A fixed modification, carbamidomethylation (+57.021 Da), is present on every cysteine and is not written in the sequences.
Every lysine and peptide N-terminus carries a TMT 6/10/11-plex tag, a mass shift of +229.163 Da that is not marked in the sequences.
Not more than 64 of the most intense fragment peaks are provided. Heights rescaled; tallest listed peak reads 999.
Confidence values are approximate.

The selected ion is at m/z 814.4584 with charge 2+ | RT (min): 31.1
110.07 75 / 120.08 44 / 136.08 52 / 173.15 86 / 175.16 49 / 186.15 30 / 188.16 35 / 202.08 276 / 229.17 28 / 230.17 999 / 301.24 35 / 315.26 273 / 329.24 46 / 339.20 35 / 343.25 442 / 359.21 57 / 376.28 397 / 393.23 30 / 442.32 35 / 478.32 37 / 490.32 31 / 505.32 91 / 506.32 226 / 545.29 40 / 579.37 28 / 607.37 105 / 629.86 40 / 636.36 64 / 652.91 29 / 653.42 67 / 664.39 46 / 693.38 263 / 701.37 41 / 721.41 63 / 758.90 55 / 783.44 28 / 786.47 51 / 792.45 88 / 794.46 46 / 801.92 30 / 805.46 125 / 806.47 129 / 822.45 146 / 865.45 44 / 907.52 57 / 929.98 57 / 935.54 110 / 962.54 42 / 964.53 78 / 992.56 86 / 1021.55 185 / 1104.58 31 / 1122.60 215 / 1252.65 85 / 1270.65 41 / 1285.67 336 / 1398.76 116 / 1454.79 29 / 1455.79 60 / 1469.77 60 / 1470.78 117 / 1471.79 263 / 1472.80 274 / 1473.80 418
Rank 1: IYTGGTIGMEK [0.99]
PTMs: only the fixed ones
Calculated monoisotopic mass: 1626.9057 Da
Intensity explained: 62%
Bonds covered: 10 of 10
Measured neutral mass: 1626.902 Da
Peptide ends: one end was not made by the enzyme
What each peak is:
* 230.17 = tag ion
* 343.25 = b1
* 376.28 = y1
* 1285.67 = y10
* 315.26 = a1
* 693.38 = y4
* 506.32 = b2
* 1122.60 = y9
* 1021.55 = y8
* 822.45 = b6
* 806.47 = y5
* 805.46 = parent-18^2
* 935.54 = b7
* 607.37 = b3
* 505.32 = y2
* 992.56 = b8
* 1252.65 = b10
* 964.53 = y7
* 636.36 = y3
* 721.41 = b5
* 907.52 = y6
* 136.08 = imm Y
* 664.39 = b4
* 794.46 = a6
* 478.32 = a2
* 579.37 = a3

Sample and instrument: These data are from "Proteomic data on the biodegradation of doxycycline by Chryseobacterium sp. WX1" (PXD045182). Material from Chryseobacterium sp. P567 was analysed. The sample: strain: WX1; material: cells; time: 24 h; medium: doxycycline degradation medium. The digesting enzyme was trypsin. For these measurements the instrument was Orbitrap Exploris 480 and fragmentation was done by HCD.